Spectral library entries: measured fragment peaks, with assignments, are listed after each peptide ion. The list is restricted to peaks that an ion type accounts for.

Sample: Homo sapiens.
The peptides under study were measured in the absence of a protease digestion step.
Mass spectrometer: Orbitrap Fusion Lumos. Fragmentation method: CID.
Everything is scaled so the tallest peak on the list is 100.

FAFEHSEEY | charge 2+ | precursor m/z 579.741
182.081; 14 (y1)
191.118; 8 (a2)
219.113; 8 (b2)
277.119; 1 (internal FE)
293.113; 16 (y2-18)
311.124; 3 (y2)
346.124; 1 (internal SEE)
366.181; 2 (b3)
424.682; 2 (b7^2)
461.682; 2 (y7-18^2)
470.687; 4 (y7^2)
480.198; 3 (b8-18^2)
489.203; 22 (b8^2)
495.222; 1 (b4)
527.198; 2 (y4)
632.283; 6 (b5)
664.257; 5 (y5)
719.315; 3 (b6)
775.292; 2 (y6-18)
793.301; 5 (y6)
830.340; 9 (b7-18)
848.358; 31 (b7)
922.358; 9 (y7-18)
940.369; 41 (y7)
959.390; 5 (b8-18)
977.400; 100 (b8)
993.396; 3 (y8-18)
1011.406; 4 (y8)
Match probability: 0.99

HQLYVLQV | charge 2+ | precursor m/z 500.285
185.165; 2 (internal VL-28)
213.159; 3 (internal VL)
228.134; 12 (y2-18)
229.118; 8 (y2-17)
242.150; 24 (internal QL)
246.145; 16 (y2)
341.219; 6 (y3-18)
342.202; 5 (y3-17)
359.229; 22 (y3)
377.716; 74 (b6^2)
379.209; 3 (b3)
433.232; 6 (b7-17^2)
441.272; 3 (y4-17)
441.745; 100 (b7^2)
458.298; 8 (y4)
542.272; 17 (b4)
641.340; 89 (b5)
754.424; 52 (b6)
882.484; 26 (b7)
Match probability: 0.99